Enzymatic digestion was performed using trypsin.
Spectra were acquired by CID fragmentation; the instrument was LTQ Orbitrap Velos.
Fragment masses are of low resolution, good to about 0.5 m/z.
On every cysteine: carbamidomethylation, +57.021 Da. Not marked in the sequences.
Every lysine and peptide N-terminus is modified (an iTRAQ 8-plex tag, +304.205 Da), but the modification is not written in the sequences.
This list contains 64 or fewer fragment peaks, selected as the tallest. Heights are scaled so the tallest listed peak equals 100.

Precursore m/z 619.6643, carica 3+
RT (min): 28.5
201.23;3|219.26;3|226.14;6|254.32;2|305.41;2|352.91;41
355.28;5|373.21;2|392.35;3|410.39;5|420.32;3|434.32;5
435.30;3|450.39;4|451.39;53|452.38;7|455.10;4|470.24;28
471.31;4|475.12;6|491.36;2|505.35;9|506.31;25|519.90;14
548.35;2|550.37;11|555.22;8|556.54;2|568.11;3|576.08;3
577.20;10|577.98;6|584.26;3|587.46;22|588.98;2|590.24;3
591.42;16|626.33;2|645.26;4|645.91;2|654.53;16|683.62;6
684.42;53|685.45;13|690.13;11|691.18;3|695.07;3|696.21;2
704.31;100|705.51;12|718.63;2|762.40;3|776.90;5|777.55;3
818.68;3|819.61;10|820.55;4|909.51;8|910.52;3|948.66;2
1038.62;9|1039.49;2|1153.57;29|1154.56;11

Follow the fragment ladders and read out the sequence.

The precursor at m/z 619.6643, charge 3+, has a neutral mass of 1855.971 Da.

y ions in order from the C-terminus, measured from water plus a proton (19.018):
y1 451.39: +432.37 = K(+304.21)
y2 550.37: +98.98 = V
y 819.61: +269.24 = perhaps L/I + R (order unknown)
y 948.66: +129.05 = E
MH+ - last y ion: 908.32 = a gap (residues unknown)

b series (read from the N-terminus; start 1.007, a proton):
b1 392.35: +391.34 = S with the terminal +304.21
b2 555.22: +162.87 = Y
b3 684.42: +129.20 = E
b5 909.51: +225.09 = perhaps P + Q (order unknown)
b6 1038.62: +129.11 = E
b7 1153.57: +114.95 = D

The complement of y 550.37 lies 154.05 from b 1153.57: perhaps G + P (order unknown)

These singly charged ions give only part of the sequence: SYE[225.09]ED[154.05]VK.

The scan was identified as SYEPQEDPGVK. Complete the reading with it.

Gap 225.09 -> PQ (225.111)
Gap 154.05 -> PG (154.074)
Total: 1855.978 Da calculated, 1855.971 Da from the precursor.

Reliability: 99%
Peak annotations:
- y(4)^2, 352.91
- b(1), 392.35
- y(5)^2, 410.39
- y(1)-17, 434.32
- y(1), 451.39
- y(1)+i, 452.38
- b(6)^2, 519.90
- y(2), 550.37
- b(2), 555.22
- b(7)^2, 577.20
- y(8)^2, 587.46
- b(9)^2, 654.53
- b(3), 684.42
- b(3)+i, 685.45
- y(4) or b(10)^2, 704.31
- y(5), 819.61
- y(5)+i, 820.55
- b(5), 909.51
- b(5)+i, 910.52
- y(6), 948.66
- b(6), 1038.62
- b(6)+i, 1039.49
- b(7), 1153.57
- b(7)+i, 1154.56